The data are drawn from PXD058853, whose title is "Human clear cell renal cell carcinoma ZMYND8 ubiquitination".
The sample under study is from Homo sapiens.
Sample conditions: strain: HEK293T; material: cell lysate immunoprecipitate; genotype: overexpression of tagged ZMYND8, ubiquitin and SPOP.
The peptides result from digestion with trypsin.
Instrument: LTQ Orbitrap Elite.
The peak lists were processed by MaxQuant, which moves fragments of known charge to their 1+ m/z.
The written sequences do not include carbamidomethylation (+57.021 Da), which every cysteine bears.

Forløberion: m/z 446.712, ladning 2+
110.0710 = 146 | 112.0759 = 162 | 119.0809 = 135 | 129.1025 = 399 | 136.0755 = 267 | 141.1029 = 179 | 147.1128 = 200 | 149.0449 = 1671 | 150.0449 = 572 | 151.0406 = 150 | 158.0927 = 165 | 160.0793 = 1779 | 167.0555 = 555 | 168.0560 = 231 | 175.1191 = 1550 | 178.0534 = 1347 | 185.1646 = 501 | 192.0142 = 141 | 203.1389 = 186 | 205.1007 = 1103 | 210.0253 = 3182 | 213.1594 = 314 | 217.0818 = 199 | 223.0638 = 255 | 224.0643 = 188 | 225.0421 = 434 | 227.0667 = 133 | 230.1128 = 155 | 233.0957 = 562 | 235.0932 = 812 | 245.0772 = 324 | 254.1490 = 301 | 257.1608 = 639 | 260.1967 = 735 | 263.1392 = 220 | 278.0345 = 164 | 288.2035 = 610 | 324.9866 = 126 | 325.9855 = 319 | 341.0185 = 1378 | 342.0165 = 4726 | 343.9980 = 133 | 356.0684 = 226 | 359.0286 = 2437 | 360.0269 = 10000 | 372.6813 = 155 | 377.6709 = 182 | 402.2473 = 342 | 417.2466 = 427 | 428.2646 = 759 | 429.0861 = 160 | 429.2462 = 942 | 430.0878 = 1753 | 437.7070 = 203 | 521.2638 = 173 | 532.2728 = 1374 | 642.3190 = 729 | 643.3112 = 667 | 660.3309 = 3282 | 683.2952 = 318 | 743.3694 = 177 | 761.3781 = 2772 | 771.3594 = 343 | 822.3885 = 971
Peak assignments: {"y1 +R": 175.1191, "y2 +L": 288.2035, "y3 +E": 417.2466, "y4 +D": 532.2728, "y5 +Q": 660.3309, "y6 +T": 761.3781, "b2 +MT": 233.0957, "y1-NH3": 158.0927, "y5-H2O": 642.3190, "y5-NH3": 643.3112, "y6-H2O": 743.3694, "y6-NH3²⁺": 372.6813, "a2": 205.1007, "prec-H2O²⁺": 437.7070}
Peptide: MTQDELR
Confidence in the match: 99%
Molecular formula: C35H61N11O14S
Share of listed intensity explained: 25%
Cleavages seen: 6 of 6
Protein match: ELAV-like protein 1 (ELAVL1, Q15717)
Species: Homo sapiens
Termini: one end was not made by the enzyme
Residues the ladder does not order: none